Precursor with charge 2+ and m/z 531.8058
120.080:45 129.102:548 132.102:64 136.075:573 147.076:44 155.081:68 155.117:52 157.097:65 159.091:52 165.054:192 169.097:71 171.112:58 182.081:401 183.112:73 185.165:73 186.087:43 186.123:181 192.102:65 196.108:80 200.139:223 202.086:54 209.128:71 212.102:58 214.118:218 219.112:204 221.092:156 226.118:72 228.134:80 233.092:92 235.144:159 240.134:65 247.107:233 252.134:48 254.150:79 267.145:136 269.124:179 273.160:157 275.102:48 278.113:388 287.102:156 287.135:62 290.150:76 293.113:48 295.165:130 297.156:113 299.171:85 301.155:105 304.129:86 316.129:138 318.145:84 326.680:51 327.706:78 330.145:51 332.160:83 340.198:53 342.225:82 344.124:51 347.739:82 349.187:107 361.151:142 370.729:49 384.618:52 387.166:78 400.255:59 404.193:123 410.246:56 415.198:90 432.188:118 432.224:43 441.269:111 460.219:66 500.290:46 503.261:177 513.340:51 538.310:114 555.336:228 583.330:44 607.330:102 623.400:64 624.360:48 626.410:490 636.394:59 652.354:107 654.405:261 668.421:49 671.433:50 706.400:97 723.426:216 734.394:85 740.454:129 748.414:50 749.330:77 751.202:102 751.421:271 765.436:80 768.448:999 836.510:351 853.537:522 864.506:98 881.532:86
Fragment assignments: y1 +Y at 182.081; y2 +L at 295.165; b2 +GK at 186.123; b3 +R at 342.225; b5 +VN at 555.336; b6 +V at 654.405; b6²⁺ at 327.706; b7 +N at 768.448; b8 +L at 881.532; b8²⁺ at 441.269; b2-NH3 at 169.097; b5-NH3 at 538.310; b6-H2O at 636.394; b7-NH3 at 751.421; b8-NH3 at 864.506; a6 at 626.410; a7 at 740.454; a8 at 853.537; Imm-Y at 136.075
Possible sequences: {"GKRVNVNLY": "99%"}
Matched intensity: 37%
Source protein: Galectin (lec-5, G5EFI4)
Measured neutral mass: 1061.597 Da
Termini: one end was not made by the enzyme

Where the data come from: The sample was sourced from Caenorhabditis elegans. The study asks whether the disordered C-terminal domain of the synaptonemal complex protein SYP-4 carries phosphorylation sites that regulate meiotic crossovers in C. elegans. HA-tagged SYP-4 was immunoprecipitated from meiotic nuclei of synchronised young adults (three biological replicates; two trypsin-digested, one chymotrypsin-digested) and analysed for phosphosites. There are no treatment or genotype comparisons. Recorded for this sample: strain: syp-4::ha(ie29); gfp::cosa-1(meIs8); genotype: HA-tagged SYP-4, GFP-tagged COSA-1; material: meiotic nuclei from germline; time: young adult (48 hours after L1); medium: peptone-enriched nematode growth medium with E. coli OP50; treatment: bait: anti-HA antibody (SYP-4::HA); extract: anti-HA immunoprecipitation, in-gel digestion. Digested with chymotrypsin.